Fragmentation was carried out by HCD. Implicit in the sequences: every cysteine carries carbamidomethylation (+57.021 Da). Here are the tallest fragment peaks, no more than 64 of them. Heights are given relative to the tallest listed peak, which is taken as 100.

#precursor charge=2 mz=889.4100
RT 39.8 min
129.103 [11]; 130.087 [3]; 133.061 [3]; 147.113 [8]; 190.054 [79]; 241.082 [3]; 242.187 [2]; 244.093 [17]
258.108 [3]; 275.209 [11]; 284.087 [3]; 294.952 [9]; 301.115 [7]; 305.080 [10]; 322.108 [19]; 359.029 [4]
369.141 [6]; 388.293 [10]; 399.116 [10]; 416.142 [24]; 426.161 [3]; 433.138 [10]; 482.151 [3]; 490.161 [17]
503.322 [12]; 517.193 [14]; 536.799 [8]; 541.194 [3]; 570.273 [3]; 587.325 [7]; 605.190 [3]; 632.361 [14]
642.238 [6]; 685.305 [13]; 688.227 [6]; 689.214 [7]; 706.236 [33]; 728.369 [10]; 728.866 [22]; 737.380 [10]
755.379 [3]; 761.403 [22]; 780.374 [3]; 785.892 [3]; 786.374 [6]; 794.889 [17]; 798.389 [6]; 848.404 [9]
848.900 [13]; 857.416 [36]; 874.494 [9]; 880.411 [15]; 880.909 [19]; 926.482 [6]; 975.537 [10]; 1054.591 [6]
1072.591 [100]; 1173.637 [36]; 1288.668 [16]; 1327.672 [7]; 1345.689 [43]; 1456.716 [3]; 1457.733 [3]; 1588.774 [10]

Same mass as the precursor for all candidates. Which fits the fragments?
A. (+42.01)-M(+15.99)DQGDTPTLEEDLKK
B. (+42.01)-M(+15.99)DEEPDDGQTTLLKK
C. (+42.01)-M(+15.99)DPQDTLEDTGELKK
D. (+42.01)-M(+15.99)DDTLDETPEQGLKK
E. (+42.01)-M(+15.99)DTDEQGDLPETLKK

A
Matched fragment ions of the b and y series: 23 for A, 8 for B, 8 for C, 8 for D and 8 for E.

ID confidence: very strong, 99%
Fragment matches: y1-H2O 129.103, y1-NH3 130.087, y1 147.113, b1 190.054, b2-CH4SO 241.082, int(LK) 242.187, int(DQ) 244.093, y2 275.209, int(DQG) 301.115, b2 305.080, b3-CH4SO 369.141, y3 388.293, int(DQGD) 416.142, b4-CH4SO 426.161, b3 433.138, b4 490.161, y4 503.322, y9++ 536.799, b5-CH4SO 541.194, y10++ 587.325, b5 605.190, y5 632.361, b6-CH4SO 642.238, int(PTLEED) 685.305, b6-H2O 688.227, b6-NH3 689.214, b6 706.236, y13-H2O++ 728.369, y13-NH3++ 728.866, y13++ 737.380, y6 761.403, y14-H2O++ 785.892, y14-NH3++ 786.374, y14++ 794.889, p-CH4SO++ 857.416, y7 874.494, p-H2O++ 880.411, p-NH3++ 880.909, y8 975.537, y9-H2O 1054.591, y9 1072.591, y10 1173.637, y11 1288.668, y12-H2O 1327.672, y12 1345.689, y13-NH3 1456.716, y14 1588.774